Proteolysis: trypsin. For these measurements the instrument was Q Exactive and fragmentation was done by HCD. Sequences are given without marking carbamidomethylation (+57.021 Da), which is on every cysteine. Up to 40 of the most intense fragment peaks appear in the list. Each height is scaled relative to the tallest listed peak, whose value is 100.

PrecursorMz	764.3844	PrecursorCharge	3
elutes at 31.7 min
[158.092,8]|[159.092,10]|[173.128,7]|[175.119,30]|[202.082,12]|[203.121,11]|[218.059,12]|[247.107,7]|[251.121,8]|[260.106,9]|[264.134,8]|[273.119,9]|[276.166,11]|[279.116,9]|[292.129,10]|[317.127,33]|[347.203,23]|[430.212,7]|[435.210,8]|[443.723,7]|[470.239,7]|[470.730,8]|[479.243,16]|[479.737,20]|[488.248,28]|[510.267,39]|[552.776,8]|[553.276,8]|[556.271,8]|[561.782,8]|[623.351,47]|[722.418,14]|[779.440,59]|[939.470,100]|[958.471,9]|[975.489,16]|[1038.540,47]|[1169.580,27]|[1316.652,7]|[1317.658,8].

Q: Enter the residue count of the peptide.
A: A total of 20 residues.

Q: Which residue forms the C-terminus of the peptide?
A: Arginine, symbol R.

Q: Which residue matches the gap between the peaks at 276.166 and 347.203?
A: Observed 71.037, residue mass 71.037, matched to alanine (A).

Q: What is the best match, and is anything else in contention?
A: QYKPSVSNAFMVCGVLYATR (prob. 99%)

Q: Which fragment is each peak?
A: 175.119 = y1; 276.166 = y2; 347.203 = y3; 510.267 = y4; 623.351 = y5; 722.418 = y6; 779.440 = y7; 939.470 = y8; 470.239 = y8 2+; 1038.540 = y9; 1169.580 = y10; 1316.652 = y11; 292.129 = b2; 975.489 = b9; 488.248 = b9 2+; 561.782 = b10 2+; 158.092 = y1-NH3; 443.723 = b8-H2O 2+; 958.471 = b9-NH3; 479.243 = b9-H2O 2+; 479.737 = b9-NH3 2+; 552.776 = b10-H2O 2+; 264.134 = a2; 202.082 = internal SN; 218.059 = internal CG; 251.121 = internal FM-CO; 260.106 = internal VC; 273.119 = internal SNA; 279.116 = internal FM; 317.127 = internal VCG; 430.212 = internal CGVL; 556.271 = internal PSVSNA; 553.276 = b10-H2O 2+ isotope; 1317.658 = y11 isotope

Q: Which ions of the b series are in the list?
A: b2, b9 and b10.

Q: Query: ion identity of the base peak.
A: m/z 939.470, ion y8, the last 8 residues (CGVLYATR), charge 1+.

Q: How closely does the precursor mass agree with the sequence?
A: With a calculated m/z of 764.3819, the error comes to +3.3 ppm.